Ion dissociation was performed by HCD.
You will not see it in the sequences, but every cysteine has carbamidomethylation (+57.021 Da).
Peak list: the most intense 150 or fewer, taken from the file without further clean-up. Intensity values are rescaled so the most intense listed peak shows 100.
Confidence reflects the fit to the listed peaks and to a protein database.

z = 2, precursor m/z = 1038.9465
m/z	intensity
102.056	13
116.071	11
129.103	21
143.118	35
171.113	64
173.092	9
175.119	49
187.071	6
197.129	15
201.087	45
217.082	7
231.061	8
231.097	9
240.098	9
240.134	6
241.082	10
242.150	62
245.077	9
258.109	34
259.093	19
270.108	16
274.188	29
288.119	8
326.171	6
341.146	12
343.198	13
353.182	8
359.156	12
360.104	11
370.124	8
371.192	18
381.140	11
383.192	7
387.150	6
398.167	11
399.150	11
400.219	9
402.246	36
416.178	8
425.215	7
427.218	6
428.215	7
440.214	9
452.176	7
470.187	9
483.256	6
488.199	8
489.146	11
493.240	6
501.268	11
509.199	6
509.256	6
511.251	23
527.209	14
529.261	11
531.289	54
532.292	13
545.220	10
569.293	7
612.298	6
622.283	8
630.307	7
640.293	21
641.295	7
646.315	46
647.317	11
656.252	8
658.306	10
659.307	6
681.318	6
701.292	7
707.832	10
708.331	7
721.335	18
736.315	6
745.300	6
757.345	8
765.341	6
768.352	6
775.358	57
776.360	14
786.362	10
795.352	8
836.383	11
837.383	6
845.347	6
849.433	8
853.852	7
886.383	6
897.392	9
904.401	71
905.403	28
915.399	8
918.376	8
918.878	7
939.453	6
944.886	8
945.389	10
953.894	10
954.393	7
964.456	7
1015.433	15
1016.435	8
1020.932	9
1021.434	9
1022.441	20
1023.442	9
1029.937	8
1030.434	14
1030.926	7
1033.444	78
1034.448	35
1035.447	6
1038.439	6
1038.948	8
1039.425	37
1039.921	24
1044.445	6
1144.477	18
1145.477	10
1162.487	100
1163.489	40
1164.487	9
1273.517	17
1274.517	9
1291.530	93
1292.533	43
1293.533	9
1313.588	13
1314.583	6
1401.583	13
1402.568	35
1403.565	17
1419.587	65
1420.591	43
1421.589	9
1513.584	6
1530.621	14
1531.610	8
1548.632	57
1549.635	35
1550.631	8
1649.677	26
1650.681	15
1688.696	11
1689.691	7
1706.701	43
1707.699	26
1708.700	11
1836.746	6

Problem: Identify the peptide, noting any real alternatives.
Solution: {"GLAEGTEQEEEEEDEQVR": 0.99}

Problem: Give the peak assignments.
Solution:
- y9, 1162.487
- y10, 1291.530
- y8, 1033.444
- y7, 904.401
- y11, 1419.587
- b2, 171.113
- b3, 242.150
- y6, 775.358
- y12, 1548.632
- y4, 531.289
- y1, 175.119
- y5, 646.315
- internal AE, 201.087
- y11 iso1, 1420.591
- y14, 1706.701
- y10 iso1, 1292.533
- y9 iso1, 1163.489
- y3, 402.246
- y11-NH3, 1402.568
- y12 iso1, 1549.635
- a2, 143.118
- y8 iso1, 1034.448
- internal EQ, 258.109
- y2, 274.188
- y7 iso1, 905.403
- y13, 1649.677
- y14 iso1, 1707.699
- b6-H2O, 511.251
- b7-H2O, 640.293
- internal EE, 259.093
- b4, 371.192
- y9-H2O, 1144.477
- y10-H2O, 1273.517
- y11-NH3 iso1, 1403.565
- internal EGT-H2O, 270.108
- y8-H2O, 1015.433
- y13 iso1, 1650.681
- y12-H2O, 1530.621
- y6 iso1, 776.360
- precursor-NH3++, 1030.434
- a4, 343.198
- y11-H2O, 1401.583
- E immonium, 102.056
- y4 iso1, 532.292
- internal TEQ, 359.156
- internal TEQ-H2O, 341.146
- y5 iso1, 647.317
- a6, 501.268
- y14 iso2, 1708.700
- b6, 529.261
- y14-H2O, 1688.696
- internal EE-H2O, 241.082
- b8, 786.362
- y9-H2O iso1, 1145.477
- y16++, 953.894
- y16-H2O++ iso1, 945.389
- b7, 658.306
- internal AE-CO, 173.092
- y10-H2O iso1, 1274.517
- internal ED, 245.077
- y10 iso2, 1293.533
- a5, 400.219
- internal TE, 231.097
- y11 iso2, 1421.589
- internal EQ-H2O, 240.098
- y9 iso2, 1164.487
- b9-H2O, 897.392
- internal GTEQ, 416.178
- b4-H2O, 353.182
- precursor-H2O++, 1029.937
- y16-H2O++, 944.886
- y15++, 918.376
- y6-H2O, 757.345
- b9, 915.399
- internal EGT, 288.119
- y8-H2O iso1, 1016.435
- y12 iso2, 1550.631
- internal TEQE, 488.199
- precursor++, 1038.948
- b5, 428.215
- y14-H2O iso1, 1689.691
- y16++ iso1, 954.393
- y11-H2O++, 701.292
- y14++, 853.852
- a7, 630.307
- internal ED-CO, 217.082
- b7-H2O iso1, 641.295
- y15++ iso1, 918.878
- b8-H2O, 768.352
- y7-H2O, 886.383
- internal EG, 187.071
- y8 iso2, 1035.447
- y14-NH3++, 845.347
- b10, 1044.445
- b7 iso1, 659.307
- internal EQE, 387.150

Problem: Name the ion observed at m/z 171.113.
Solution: The peak at m/z 171.113 is the ion b2, which here means the first 2 residues (GL), charge 1+.